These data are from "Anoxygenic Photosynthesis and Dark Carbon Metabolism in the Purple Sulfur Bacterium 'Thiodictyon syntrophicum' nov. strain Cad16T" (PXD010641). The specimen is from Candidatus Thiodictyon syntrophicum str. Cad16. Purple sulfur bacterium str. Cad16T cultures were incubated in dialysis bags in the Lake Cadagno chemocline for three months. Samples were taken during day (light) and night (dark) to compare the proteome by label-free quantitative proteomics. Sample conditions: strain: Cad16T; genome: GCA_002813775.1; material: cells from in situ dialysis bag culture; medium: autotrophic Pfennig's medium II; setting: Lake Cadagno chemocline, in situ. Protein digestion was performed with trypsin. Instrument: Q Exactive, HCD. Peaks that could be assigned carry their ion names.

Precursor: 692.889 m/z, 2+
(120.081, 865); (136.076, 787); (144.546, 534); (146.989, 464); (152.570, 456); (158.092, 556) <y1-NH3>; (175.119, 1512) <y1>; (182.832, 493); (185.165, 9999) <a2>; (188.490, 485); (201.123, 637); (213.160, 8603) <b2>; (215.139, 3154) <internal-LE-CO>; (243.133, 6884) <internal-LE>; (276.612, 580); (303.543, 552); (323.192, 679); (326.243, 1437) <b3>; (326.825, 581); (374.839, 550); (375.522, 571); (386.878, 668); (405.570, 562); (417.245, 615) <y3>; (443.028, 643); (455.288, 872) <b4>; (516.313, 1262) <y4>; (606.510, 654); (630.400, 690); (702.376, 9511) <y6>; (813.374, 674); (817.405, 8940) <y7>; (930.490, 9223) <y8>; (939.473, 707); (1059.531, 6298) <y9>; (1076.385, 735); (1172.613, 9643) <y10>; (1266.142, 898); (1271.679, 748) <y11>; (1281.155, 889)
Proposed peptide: LVLELDGEVIER
Estimated probability: 99%
Other possibilities: -
Formula: C61H105N15O21
Monoisotopic mass: 1383.7609 Da
Explained intensity: 84%
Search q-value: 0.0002
Species: Candidatus Thiodictyon
Observed mass: 1383.763 Da
Order taken from the database: G7-E8, I10-E11